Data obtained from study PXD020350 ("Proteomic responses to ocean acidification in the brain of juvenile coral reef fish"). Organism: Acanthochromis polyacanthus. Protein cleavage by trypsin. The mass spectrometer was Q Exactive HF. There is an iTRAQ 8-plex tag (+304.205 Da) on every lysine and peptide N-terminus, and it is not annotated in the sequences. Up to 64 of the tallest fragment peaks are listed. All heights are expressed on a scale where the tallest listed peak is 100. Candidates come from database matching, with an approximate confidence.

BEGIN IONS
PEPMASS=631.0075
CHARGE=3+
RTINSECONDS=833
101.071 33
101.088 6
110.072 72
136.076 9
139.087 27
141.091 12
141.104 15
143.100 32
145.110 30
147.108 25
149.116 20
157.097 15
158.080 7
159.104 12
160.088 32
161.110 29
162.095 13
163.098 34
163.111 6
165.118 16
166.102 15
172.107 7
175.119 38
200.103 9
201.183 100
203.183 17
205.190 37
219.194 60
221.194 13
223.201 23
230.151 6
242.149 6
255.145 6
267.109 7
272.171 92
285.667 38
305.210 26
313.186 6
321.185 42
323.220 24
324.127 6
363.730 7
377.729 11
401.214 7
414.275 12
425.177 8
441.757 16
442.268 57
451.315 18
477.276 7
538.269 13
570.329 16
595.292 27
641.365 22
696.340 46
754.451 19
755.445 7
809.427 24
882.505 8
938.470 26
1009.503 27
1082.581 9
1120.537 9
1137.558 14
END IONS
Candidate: HQALQAEITGHEPR (confident, 99%)
Precursor error: -0.4 ppm
Matched intensity: 53%
Backbone bonds with an ion: 13 of 13
Source protein: Spectrin alpha chain, non-erythrocytic 1 (A0A3Q1EVZ1)
Position in protein: 752-765
Organism: Acanthochromis polyacanthus
Measured neutral mass: 1890.001 Da
Matched peaks:
175.12	y1
272.17	y2
401.21	y3
538.27	y4
595.29	y5
696.34	y6
809.43	y7
938.47	y8
1009.50	y9
1137.56	y10
442.27	b1
570.33	b2
285.67	b2^2
641.37	b3
321.19	b3^2
754.45	b4
377.73	b4^2
882.51	b5
441.76	b5^2
477.28	b6^2
1082.58	b7
255.15	y2-NH3
1120.54	y10-NH3
414.28	a1
172.11	QA-CO internal
200.10	QA internal
242.15	LQ internal
267.11	HE internal
313.19	QAL internal
324.13	GHE internal
425.18	TGHE internal
101.07	Imm-Q
110.07	Imm-H
305.21	cleaved tag